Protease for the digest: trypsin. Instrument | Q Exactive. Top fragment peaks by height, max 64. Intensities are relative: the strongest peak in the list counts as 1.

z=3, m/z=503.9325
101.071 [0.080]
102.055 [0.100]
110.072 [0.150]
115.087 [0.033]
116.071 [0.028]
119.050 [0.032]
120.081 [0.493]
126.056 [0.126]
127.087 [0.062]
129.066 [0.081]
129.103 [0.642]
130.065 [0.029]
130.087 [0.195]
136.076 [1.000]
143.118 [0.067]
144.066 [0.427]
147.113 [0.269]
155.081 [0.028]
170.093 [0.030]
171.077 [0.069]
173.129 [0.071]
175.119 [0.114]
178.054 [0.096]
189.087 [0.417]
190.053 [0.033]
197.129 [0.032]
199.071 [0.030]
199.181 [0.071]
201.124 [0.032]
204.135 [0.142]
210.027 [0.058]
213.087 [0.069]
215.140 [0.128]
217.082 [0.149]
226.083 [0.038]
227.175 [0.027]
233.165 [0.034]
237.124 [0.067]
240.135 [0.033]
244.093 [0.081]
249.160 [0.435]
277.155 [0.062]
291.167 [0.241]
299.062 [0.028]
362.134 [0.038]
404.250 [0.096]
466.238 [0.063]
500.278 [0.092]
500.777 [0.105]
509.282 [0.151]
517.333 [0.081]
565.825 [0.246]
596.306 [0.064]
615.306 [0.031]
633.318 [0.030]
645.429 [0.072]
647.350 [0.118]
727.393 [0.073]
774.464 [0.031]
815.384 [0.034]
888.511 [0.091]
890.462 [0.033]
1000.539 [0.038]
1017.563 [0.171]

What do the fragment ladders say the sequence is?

Precursor neutral mass is 1508.776 Da (m/z 503.9325, charge state 3+).

Reading the y ions from the C-terminus, with water plus a proton (19.018) as the start:
y1 147.113: +128.095 = K
y2 204.135: +57.022 = G
y3 291.167: +87.032 = S
y4 404.250: +113.083 = L/I
y5 517.333: +113.083 = L/I
y6 645.429: +128.096 = K
y7 774.464: +129.035 = E
y8 888.511: +114.047 = N
y9 1017.563: +129.052 = E
MH+ - last y ion: 492.22 = an unassigned stretch

Putting the steps together: [gap 492.22]ENEKLLSGK. This is not a full sequence. Each L may be isoleucine.

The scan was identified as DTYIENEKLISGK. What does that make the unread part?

492.22 = DTYI (calculated 492.222)
Its calculated mass is 1508.772 Da, and the precursor gives 1508.776.

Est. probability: 99%
Matched peaks: 102.055 imm(E) | 129.103 y(1)-H2O | 130.087 y(1)-NH3 | 136.076 imm(Y) | 147.113 y(1) | 173.129 int IS-CO | 189.087 a(2) | 199.071 b(2)-H2O | 199.181 int LI-CO | 201.124 int IS | 204.135 y(2) | 217.082 b(2) | 226.083 int EN-H2O | 227.175 int LI | 244.093 int EN | 249.160 int YI-CO | 277.155 int YI | 291.167 y(3) | 362.134 b(3)-H2O | 404.250 y(4) | 500.278 y(9)-H2O++ | 500.777 y(9)-NH3++ | 509.282 y(9)++ | 517.333 y(5) | 565.825 y(10)++ | 645.429 y(6) | 647.350 y(11)++ | 774.464 y(7) | 888.511 y(8) | 1000.539 y(9)-NH3 | 1017.563 y(9)